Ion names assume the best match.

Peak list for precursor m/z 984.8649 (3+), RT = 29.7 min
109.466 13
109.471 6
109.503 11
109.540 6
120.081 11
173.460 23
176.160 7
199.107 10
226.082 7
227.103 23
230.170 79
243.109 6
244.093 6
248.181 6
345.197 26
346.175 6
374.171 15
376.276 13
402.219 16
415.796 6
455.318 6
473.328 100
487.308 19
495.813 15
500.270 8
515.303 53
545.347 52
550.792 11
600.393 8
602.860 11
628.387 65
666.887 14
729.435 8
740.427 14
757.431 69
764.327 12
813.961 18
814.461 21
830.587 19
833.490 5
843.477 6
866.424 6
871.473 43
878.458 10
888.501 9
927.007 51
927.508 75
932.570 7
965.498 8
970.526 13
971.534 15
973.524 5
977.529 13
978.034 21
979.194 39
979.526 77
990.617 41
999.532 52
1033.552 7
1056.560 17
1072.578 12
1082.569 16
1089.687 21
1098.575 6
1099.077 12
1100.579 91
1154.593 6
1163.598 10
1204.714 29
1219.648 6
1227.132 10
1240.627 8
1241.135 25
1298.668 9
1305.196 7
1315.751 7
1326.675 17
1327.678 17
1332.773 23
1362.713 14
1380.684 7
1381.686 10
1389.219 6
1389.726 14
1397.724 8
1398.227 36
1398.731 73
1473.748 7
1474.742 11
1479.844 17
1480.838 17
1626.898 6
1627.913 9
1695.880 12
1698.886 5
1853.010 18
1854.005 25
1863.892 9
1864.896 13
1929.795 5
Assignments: 376.276 y1 +K[TMT6plex]; 473.328 y2 +P; 830.587 y3 +K[TMT6plex]; 415.796 y3++; 990.617 y4 +C[Carbamidomethyl]; 495.813 y4++; 1089.687 y5 +V; 545.347 y5++; 1204.714 y6 +D; 602.860 y6++; 1332.773 y7 +Q; 666.887 y7++; 1479.844 y8 +F; 740.427 y8++; 1626.898 y9 +F; 813.961 y9++; 1853.010 y11 +PE; 927.007 y11++; 977.529 y12++ +T; 1098.575 y14++ +NQ; 1219.648 y16++ +LE; 345.197 b1 +[TMT6plex]-D; 402.219 b2 +G; 515.303 b3 +L; 628.387 b4 +L; 757.431 b5 +E; 871.473 b6 +N; 999.532 b7 +Q; 1100.579 b8 +T; 1326.675 b10 +PE; 1473.748 b11 +F; 1863.892 b14 +FQD; 1240.627 b17++ +VC[Carbamidomethyl]K[TMT6plex]; 455.318 y2-H2O; 1315.751 y7-NH3; 1154.593 y15-NH3++; 1082.569 b8-H2O; 487.308 a3; 600.393 a4; 729.435 a5; 843.477 a6; 971.534 a7; 1072.578 a8; 979.194 precursor-NH3+++; 199.107 TP internal; 226.082 EN-H2O internal; 227.103 PE internal; 243.109 NQ internal; 244.093 EN internal; 374.171 PEF internal; 764.327 PEFFQD internal; 120.081 imm. F; 230.170 intact tag; 814.461 y9++ isotope; 927.508 y11++ isotope; 978.034 y12++ isotope; 979.526 precursor-NH3+++ isotope; 1099.077 y14++ isotope; 1327.678 b10 isotope; 1474.742 b11 isotope; 1480.838 y8 isotope; 1627.913 y9 isotope; 1854.005 y11 isotope; 1864.896 b14 isotope
Match: [TMT6plex]-DGLLENQTPEFFQDVC[Carbamidomethyl]K[TMT6plex]PK[TMT6plex] (0.99)
PTMs: a TMT 6/10/11-plex tag on the N-terminus, carbamidomethylation on C16, a TMT 6/10/11-plex tag on K17 and a TMT 6/10/11-plex tag on K19
Formula: C124[13C]12H213N28[15N]3O39S
Monoisotopic mass: 2951.5671 Da
Backbone bonds with an ion: 17 of 18
Source protein: Fatty acid synthase (FASN, P49327)
Protein's organism: Homo sapiens

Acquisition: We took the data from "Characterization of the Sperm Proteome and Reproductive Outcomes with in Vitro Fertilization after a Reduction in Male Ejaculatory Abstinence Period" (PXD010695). Organism of origin: Homo sapiens. The sample: material: sperm from semen; clinical group: normal. Protein digestion was performed with trypsin. Acquisition: HCD on Orbitrap Fusion.